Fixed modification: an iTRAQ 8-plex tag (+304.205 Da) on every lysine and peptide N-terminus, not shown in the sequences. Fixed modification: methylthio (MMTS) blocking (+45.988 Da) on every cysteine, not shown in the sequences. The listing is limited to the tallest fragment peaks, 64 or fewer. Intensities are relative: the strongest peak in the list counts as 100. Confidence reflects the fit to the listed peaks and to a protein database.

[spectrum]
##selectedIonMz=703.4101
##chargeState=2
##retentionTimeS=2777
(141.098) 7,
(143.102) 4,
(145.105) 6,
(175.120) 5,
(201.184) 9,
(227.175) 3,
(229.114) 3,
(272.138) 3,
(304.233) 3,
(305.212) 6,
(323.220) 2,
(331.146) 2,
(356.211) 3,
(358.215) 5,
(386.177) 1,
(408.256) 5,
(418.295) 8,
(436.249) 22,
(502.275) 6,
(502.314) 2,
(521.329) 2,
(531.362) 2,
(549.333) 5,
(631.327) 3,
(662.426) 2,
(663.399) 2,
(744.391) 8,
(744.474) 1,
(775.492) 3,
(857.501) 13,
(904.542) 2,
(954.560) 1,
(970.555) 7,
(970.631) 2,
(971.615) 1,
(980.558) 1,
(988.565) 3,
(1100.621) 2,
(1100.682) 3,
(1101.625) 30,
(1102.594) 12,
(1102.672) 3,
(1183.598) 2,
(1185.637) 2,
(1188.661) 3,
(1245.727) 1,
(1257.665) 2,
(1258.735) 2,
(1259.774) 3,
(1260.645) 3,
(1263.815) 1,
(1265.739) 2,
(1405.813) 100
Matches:
1) MILLEVNNR, probability 0.99
Calculated mass: 1404.8066 Da | Mass error: -0.7 ppm | Explained intensity: 58% | Bonds covered: 6 of 8 | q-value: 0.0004 | Order not shown by the fragments: V6-N8
Identified fragments:
prec	1405.813
b1	436.249
y7	857.501
y6	744.391
y8	970.555
y4	502.275
whole tag	305.212
b2	549.333
a1	408.256
y1	175.120
y5	631.327
b4	775.492
y2-17	272.138
a2	521.329
b3	662.426
b5	904.542
b7-17	1100.621
y3-17	386.177

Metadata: The sample comes from Homo sapiens. Recorded for this sample: strain: Calu-3; material: cells. The proteins had been digested by trypsin. MS used: TripleTOF 5600.